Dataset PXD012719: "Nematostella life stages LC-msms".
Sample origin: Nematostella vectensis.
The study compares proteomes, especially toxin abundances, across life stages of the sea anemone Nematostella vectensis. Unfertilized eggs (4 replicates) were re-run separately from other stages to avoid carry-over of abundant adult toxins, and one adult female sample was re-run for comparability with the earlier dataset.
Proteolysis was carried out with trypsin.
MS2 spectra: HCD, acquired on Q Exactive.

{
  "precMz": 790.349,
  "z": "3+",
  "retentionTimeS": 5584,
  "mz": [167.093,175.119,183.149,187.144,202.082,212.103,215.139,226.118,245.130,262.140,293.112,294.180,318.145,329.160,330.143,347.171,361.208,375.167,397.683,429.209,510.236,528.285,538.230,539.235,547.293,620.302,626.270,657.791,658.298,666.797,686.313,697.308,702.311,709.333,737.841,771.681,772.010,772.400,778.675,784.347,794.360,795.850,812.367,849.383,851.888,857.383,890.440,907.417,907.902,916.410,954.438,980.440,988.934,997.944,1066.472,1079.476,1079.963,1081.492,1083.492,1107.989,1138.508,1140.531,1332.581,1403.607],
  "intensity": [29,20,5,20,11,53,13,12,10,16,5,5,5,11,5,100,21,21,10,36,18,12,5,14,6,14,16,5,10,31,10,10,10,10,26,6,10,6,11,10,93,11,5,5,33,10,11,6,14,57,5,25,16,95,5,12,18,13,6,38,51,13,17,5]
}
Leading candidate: GPGYYELDAAH[Carbamidomethyl]GTWPASGFC[Carbamidomethyl]R
ID confidence: good
Molecular formula: C106H145N29O32S; Theoretical neutral mass: 2368.0331 Da; Explained intensity: 68%; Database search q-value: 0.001; Protein match: 3-keto-disaccharide hydrolase domain-containing protein (NEMVEDRAFT_v1g246689, A7SQ30); Position in protein: 401-421; Species: Nematostella vectensis; Observed mass: 2368.025 Da; Residues whose order the peaks leave open: G1-P2, L7-D8, G18-C20
Peak labels:
  175.119 y1
  212.103 b3
  293.112 internal-YE
  318.145 internal-PGY
  347.171 a4
  375.167 b4
  397.683 y7++
  510.236 a5
  538.230 b5
  539.235 y4
  626.270 y5
  657.791 y11-H2O++
  666.797 y11++
  697.308 y6
  702.311 y12++
  737.841 y13++
  784.347 prec-H2O+++
  794.360 y7
  851.888 y15++
  907.902 y16-NH3++
  916.410 y16++
  980.440 y8
  988.934 y17-H2O++
  997.944 y17++
  1079.476 y18++
  1081.492 y9
  1107.989 y19++
  1138.508 y10
  1332.581 y11